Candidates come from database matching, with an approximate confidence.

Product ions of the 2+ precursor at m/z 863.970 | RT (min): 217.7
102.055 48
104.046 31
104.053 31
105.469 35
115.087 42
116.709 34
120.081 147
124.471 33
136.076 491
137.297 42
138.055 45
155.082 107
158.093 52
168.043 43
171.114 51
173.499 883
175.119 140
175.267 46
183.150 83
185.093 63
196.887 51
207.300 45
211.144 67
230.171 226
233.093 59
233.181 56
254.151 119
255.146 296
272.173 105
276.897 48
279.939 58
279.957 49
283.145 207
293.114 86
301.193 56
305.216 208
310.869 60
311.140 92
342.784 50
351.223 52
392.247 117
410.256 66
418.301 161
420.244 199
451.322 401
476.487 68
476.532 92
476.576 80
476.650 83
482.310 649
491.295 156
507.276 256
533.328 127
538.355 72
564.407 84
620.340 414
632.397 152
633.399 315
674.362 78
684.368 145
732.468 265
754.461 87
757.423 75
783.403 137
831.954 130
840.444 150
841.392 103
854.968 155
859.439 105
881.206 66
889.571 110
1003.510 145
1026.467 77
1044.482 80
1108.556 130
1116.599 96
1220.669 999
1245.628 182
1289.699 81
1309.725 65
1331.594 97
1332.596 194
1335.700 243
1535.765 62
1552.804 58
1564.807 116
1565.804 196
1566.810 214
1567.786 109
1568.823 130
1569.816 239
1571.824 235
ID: [TMTpro]-SN[Deamidated]SFVYLEPLPR
Confidence: almost certain, 99%
Molecular formula: C74[13C]7H124N16[15N]2O23 | Monoisotopic mass: 1725.9262 Da | Intensity explained: 34% | Protein: Alpha-2-macroglobulin (A2M, Q7SIH1) | Measured neutral mass: 1725.925 Da
Fragment ions: 102.055 imm. E | 120.081 imm. F | 136.076 imm. Y | 158.093 y1-17 | 175.119 y1 | 255.146 y2-17 | 272.173 y2 | 305.216 intact tag | 392.247 b1 | 482.310 y4 | 507.276 b2 | 840.444 b5 | 854.968 parent-18^2 | 1003.510 b6 | 1116.599 b7 | 1220.669 y10 | 1245.628 b8 | 1335.700 y11

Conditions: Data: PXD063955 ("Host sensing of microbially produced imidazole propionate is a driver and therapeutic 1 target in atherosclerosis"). The specimen is from Mus musculus. The digest was prepared with trypsin. The peptide ions were fragmented by HCD; the mass spectrometer was Orbitrap Fusion.